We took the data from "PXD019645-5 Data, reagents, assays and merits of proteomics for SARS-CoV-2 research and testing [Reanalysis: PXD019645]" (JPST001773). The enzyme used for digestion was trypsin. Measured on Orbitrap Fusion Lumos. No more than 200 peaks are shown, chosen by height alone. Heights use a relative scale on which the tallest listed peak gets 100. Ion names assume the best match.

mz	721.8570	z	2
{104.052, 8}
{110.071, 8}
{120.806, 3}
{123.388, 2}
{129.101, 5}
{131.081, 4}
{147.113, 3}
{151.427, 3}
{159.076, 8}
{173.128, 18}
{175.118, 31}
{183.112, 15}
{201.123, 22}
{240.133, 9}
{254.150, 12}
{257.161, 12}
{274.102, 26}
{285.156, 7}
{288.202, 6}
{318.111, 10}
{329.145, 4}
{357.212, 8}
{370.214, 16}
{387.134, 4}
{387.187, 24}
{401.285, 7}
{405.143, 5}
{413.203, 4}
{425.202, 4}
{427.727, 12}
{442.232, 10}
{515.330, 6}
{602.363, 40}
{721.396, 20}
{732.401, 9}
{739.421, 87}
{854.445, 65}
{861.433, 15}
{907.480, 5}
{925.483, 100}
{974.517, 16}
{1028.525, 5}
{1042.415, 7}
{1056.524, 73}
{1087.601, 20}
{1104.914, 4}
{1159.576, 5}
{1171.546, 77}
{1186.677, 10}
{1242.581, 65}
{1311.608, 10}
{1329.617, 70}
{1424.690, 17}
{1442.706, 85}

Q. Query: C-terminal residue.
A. Arginine, symbol R.

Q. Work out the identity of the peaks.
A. 175.118 is y1; 288.202 is y2; 401.285 is y3; 515.330 is y4; 602.363 is y5; 739.421 is y6; 370.214 is y6(2+); 854.445 is y7; 427.727 is y7(2+); 925.483 is y8; 1056.524 is y9; 1171.546 is y10; 1242.581 is y11; 1329.617 is y12; 201.123 is b2; 387.187 is b4; 1042.415 is b10; 907.480 is y8-H2O; 1311.608 is y12-H2O; 183.112 is b2-H2O; 254.150 is b3-H2O; 173.128 is a2; 1442.706 is precursor; 131.081 is internal-SA-CO; 159.076 is internal-SA; 274.102 is internal-SAD; 318.111 is internal-ADM; 405.143 is internal-SADM; 104.052 is Imm-M; 110.071 is Imm-H

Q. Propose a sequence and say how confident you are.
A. {"LSADMADHSNLIR": "99%"}

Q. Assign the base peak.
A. Identity of m/z 925.483: y8 - the last 8 residues (ADHSNLIR), charge 1+.

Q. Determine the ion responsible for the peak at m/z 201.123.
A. The m/z 201.123 peak is b2, meaning the first 2 residues (LS), charge 1+.

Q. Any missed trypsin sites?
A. None present.

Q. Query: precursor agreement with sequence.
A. The m/z calculates to 721.8565, so the error is +0.8 ppm.